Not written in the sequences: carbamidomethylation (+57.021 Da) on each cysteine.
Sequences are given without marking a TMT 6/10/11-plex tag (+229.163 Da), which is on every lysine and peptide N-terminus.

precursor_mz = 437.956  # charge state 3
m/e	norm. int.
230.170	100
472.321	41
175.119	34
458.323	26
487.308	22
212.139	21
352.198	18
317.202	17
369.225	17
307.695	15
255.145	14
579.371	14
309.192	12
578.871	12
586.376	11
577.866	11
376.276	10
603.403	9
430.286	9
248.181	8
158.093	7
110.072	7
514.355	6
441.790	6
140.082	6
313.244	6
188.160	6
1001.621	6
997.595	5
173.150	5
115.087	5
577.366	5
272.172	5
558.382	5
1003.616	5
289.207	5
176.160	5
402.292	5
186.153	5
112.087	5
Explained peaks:
y1 +R	175.119
y2 +P	272.172
y3 +P	369.225
y6++ +GVK	441.790
b1 +S	317.202
b2 +I	430.286
b3 +G	487.308
b4 +V	586.376
b5++ +K	472.321
y1-NH3	158.093
y2-NH3	255.145
y3-NH3	352.198
a1	289.207
a2	402.292
a4	558.382
int. GVK	514.355
Imm-R-NH3	112.087
cleaved tag	230.170
Sequences that fit:
1. SIGVKPPR, high
Theoretical neutral mass: 1310.8440 Da | Source protein: Cell division cycle protein 48 (EMIHUDRAFT_439359, R1B302) | Protein positions: 225-232 | Order not fixed by the main ion series: none

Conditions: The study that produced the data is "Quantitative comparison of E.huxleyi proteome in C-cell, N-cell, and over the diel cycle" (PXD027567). The sample was taken from Emiliania huxleyi. Quantitative TMT proteomics of whole-cell Emiliania huxleyi proteome over a 24 hour light/dark cycle, and comparing calcifying C-cells with non-calcifying N-cells. The design samples time points across the diel cycle. Digestion protease: trypsin. Instrument: Q Exactive HF (fragmentation by HCD).